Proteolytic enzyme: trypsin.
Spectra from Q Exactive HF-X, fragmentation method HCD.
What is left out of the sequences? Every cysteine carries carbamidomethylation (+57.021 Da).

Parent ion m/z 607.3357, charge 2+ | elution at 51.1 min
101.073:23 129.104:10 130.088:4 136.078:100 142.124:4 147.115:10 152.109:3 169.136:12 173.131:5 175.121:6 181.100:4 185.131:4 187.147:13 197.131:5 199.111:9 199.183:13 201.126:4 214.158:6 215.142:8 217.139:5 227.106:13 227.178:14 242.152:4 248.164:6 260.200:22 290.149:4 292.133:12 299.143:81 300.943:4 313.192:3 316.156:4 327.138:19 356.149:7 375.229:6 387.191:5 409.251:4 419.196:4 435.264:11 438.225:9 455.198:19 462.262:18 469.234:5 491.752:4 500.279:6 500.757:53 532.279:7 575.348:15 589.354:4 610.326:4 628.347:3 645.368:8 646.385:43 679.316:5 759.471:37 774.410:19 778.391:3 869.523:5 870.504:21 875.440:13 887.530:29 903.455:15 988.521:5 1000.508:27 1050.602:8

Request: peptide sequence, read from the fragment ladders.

For precursor m/z 607.3357 and charge 2+: neutral mass 1212.657 Da.

y series, read from the C-terminus, beginning at water plus a proton (19.018):
y1 147.115: +128.097 = K
y2 260.200: +113.085 = L/I
y3 375.229: +115.029 = D
y4 462.262: +87.033 = S
y5 575.348: +113.086 = L/I
y6 646.385: +71.037 = A
y7 759.471: +113.086 = L/I
y8 887.530: +128.059 = Q
y9 1050.602: +163.072 = Y
Delta (MH+ - last y): 163.06 = Y

b series, reading in from the N-terminus, initial value a proton (1.007):
b2 327.138: +326.131 = a gap consistent with Y + Y
b3 455.198: +128.060 = Q

The matched peptide is YYQIALSDLK, calculated mass 1212.639 Da. These steps cannot tell L from I.

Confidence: 0.99
Labelled peaks: 147.12 is y1; 260.20 is y2; 375.23 is y3; 462.26 is y4; 575.35 is y5; 646.39 is y6; 759.47 is y7; 887.53 is y8; 1050.60 is y9; 327.14 is b2; 455.20 is b3; 129.10 is y1-H2O; 130.09 is y1-NH3; 869.52 is y8-H2O; 870.50 is y8-NH3; 435.26 is y8-H2O²⁺; 299.14 is a2; 173.13 is int(LS-CO); 185.13 is int(IA); 201.13 is int(LS); 214.16 is int(QI-CO); 242.15 is int(QI); 292.13 is int(YQ); 313.19 is int(QIA); 316.16 is int(LSD); 387.19 is int(ALSD); 101.07 is immonium Q; 136.08 is immonium Y
Likely co-fragmented peptide: LTPEELIEDR, charge 2, m/z 607.82; its peaks: 175.12 is y1; 215.14 is b2; 290.15 is y2; 419.20 is y3; 532.28 is y4; 645.37 is y5; 774.41 is y6; 903.46 is y7; 1000.51 is y8